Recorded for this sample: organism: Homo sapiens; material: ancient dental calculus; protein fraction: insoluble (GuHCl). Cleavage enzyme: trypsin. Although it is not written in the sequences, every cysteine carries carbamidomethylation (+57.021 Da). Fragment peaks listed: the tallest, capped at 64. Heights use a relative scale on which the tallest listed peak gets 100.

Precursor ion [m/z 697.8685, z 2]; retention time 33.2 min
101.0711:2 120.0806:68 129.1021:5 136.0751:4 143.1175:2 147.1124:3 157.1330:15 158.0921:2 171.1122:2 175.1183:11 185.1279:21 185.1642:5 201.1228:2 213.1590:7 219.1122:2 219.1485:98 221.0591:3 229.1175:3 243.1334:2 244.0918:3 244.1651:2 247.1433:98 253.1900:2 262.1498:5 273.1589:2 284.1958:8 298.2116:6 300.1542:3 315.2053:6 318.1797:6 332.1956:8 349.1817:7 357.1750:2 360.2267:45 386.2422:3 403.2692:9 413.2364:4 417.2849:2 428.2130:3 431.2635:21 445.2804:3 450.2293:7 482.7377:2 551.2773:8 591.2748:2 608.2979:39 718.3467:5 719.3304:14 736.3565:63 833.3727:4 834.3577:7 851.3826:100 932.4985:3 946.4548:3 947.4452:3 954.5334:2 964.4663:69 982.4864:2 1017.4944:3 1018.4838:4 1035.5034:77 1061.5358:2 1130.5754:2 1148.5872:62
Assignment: FVLAIDQGTTSSR (99%)
Chemical formula: C60H99N17O21
Error: +1.7 ppm
Matched intensity: 93%
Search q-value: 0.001
Order taken from the database: F1-V2
Explained peaks: Q immonium at 101.0711 | F immonium at 120.0806 | internal LA-CO at 157.1330 | y1-NH3 at 158.0921 | y1 at 175.1183 | internal LA at 185.1279 | internal VL-CO at 185.1642 | internal ID-CO at 201.1228 | internal VL at 213.1590 | a2 at 219.1485 | internal ID at 229.1175 | internal DQ at 244.0918 | b2 at 247.1433 | y2 at 262.1498 | internal VLA at 284.1958 | internal LAI at 298.2116 | internal AID at 300.1542 | y3 at 349.1817 | internal IDQ at 357.1750 | b3 at 360.2267 | a4 at 403.2692 | internal LAID at 413.2364 | internal AIDQ at 428.2130 | b4 at 431.2635 | y4 at 450.2293 | y9^2+ at 482.7377 | y5 at 551.2773 | y6-NH3 at 591.2748 | y6 at 608.2979 | y7-H2O at 718.3467 | y7-NH3 at 719.3304 | y7 at 736.3565 | y8-H2O at 833.3727 | y8-NH3 at 834.3577 | y8 at 851.3826 | y9-H2O at 946.4548 | y9-NH3 at 947.4452 | y9 at 964.4663 | y10-H2O at 1017.4944 | y10-NH3 at 1018.4838 | y10 at 1035.5034 | y11-H2O at 1130.5754 | y11 at 1148.5872